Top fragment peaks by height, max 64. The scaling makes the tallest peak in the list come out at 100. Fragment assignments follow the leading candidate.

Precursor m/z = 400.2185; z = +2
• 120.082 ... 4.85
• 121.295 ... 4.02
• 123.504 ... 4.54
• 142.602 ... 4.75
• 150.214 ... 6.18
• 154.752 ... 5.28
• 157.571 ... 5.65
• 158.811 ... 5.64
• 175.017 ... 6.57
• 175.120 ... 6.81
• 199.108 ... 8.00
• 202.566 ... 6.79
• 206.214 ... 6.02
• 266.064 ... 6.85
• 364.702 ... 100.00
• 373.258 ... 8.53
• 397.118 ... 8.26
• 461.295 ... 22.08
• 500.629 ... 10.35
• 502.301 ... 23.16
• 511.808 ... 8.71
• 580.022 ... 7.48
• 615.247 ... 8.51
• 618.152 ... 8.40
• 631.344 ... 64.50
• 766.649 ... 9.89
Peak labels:
m/z 175.120: y1+
m/z 373.258: y3+
m/z 502.301: y4+
m/z 631.344: y5+
m/z 364.702: y6++
Peptide call: APEEVVR
Probability correct: 0.99
Next best: n/a
Mods: none
Molecular formula: C34H58N10O12
Error: -1.4 ppm
Share of listed intensity explained: 56%
Bond coverage: 5 of 6
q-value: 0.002
Observed mass: 798.422 Da

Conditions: The sample comes from Arabidopsis thaliana. Experimental condition: strain: Col-0; extract: anti-YFP co-immunoprecipitate. Protease for the digest: trypsin. Source instrument: Q Exactive. The peak lists were processed by MaxQuant, which moves fragments of known charge to their 1+ m/z.